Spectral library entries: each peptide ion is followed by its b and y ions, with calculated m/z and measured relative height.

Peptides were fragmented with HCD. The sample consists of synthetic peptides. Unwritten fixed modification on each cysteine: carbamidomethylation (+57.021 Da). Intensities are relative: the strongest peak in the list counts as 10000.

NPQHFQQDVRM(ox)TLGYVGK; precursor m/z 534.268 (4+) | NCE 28
147.113 1913 (y1)
204.134 3105 (y2)
212.103 240 (b2)
233.637 202 (y4(2+))
262.147 266 (y5(2+))
303.203 1881 (y3)
376.677 235 (b6(2+))
466.266 1168 (y4)
500.233 335 (b12(3+))
520.781 870 (y9(2+))
523.287 10000 (y5)
570.316 7329 (y10(2+))
598.970 1255 (y15(3+))
624.289 295 (b5)
627.829 3398 (y11(2+))
641.656 709 (y16(3+))
674.007 5273 (y17(3+))
691.858 4431 (y12(2+))
749.846 306 (b12(2+))
755.888 929 (y13(2+))
829.422 418 (y14(2+))
897.951 316 (y15(2+))

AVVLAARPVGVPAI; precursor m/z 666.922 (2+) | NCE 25
132.102 227 (y1)
171.113 840 (b2)
203.139 354 (y2)
270.181 1533 (b3)
300.192 10000 (y3)
341.224 192 (b7(2+))
383.265 543 (b4)
399.260 169 (y4)
454.302 494 (b5)
456.282 235 (y5)
467.795 135 (b10(2+))
517.329 281 (b11(2+))
525.340 135 (b6)
565.856 244 (b12(2+))
581.869 121 (y12(2+))
652.403 760 (y7)
681.441 1287 (b7)
808.504 522 (y8)
877.562 489 (b9)
879.541 1348 (y9)
934.583 499 (b10)
950.578 1843 (y10)
1033.652 9434 (b11)
1063.662 1204 (y11)
1162.731 392 (y12)
1201.742 154 (b13)

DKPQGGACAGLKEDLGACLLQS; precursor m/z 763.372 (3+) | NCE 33
106.050 2458 (y1)
234.108 10000 (y2)
244.129 3411 (b2)
347.193 1731 (y3)
443.198 348 (b9(2+))
469.241 1232 (b4)
526.262 894 (b5)
583.283 825 (b6)
620.307 600 (y5)
654.321 1976 (b7)
656.819 1506 (b13(2+))
714.333 3667 (b14(2+))
748.366 985 (y7)
770.875 3887 (b15(2+))
799.386 6450 (b16(2+))
814.351 1625 (b8)
834.904 8589 (b17(2+))
885.388 2830 (b9)
914.919 7891 (b18(2+))
942.410 1227 (b10)
971.461 3882 (b19(2+))
1055.494 4675 (b11)
1183.589 820 (b12)

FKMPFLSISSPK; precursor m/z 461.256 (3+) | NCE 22
147.113 35 (y1)
244.166 578 (y2)
252.636 35 (b4(2+))
266.160 432 (y5(2+))
276.171 358 (b2)
309.676 1307 (y6(2+))
326.170 393 (b5(2+))
331.198 432 (y3)
366.219 632 (y7(2+))
382.712 910 (b6(2+))
407.211 265 (b3)
418.230 3984 (y4)
426.228 473 (b7(2+))
482.770 126 (b8(2+))
488.279 166 (y9(2+))
504.264 515 (b4)
526.286 121 (b9(2+))
531.314 2358 (y5)
553.799 500 (y10(2+))
617.847 293 (y11(2+))
618.346 10000 (y6)
651.332 3779 (b5)
731.430 1436 (y7)
764.416 1070 (b6)
851.448 855 (b7)
878.498 97 (y8)
975.551 58 (y9)

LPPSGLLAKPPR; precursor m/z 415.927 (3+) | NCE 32
175.119 1313 (y1)
185.116 472 (y3(2+))
211.144 1138 (b2)
249.163 279 (y4(2+))
272.172 639 (y2)
284.682 167 (y5(2+))
341.224 607 (y6(2+))
369.224 7969 (y3)
397.766 281 (y7(2+))
426.277 1062 (y8(2+))
452.250 1400 (b5)
469.793 2401 (y9(2+))
487.805 52 (b10(2+))
497.319 2563 (y4)
518.319 10000 (y10(2+))
565.334 1018 (b6)
566.846 2278 (y11(2+))
568.357 5425 (y5)
678.419 35 (b7)
681.441 3882 (y6)
794.525 414 (y7)
851.546 1509 (y8)
938.578 2078 (y9)
1035.631 395 (y10)

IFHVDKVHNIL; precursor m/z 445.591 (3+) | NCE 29
132.102 6514 (y1)
245.186 2275 (y2)
261.160 1687 (b2)
306.661 105 (b5(2+))
362.229 135 (y6(2+))
370.708 95 (b6(2+))
398.219 4609 (b3)
419.743 98 (y7(2+))
469.277 581 (y8(2+))
488.772 1680 (b8(2+))
496.288 1131 (y4)
497.287 1131 (b4)
537.806 7046 (y9(2+))
545.793 10000 (b9(2+))
595.356 205 (y5)
602.335 2739 (b10(2+))
611.341 3665 (y10(2+))
723.451 332 (y6)
740.409 185 (b6)
838.478 1125 (y7)
839.477 673 (b7)
937.547 1523 (y8)
976.536 87 (b8)
1090.579 98 (b9)

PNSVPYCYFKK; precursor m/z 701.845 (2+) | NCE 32
147.113 545 (y1)
212.103 2869 (b2)
275.208 330 (y2)
299.135 4397 (b3)
398.203 727 (b4)
422.276 404 (y3)
503.247 601 (y7(2+))
585.340 451 (y4)
658.320 230 (b6)
745.370 682 (y5)
908.433 408 (y6)
1005.486 10000 (y7)
1104.555 802 (y8)
1191.587 1247 (y9)
1305.630 884 (y10)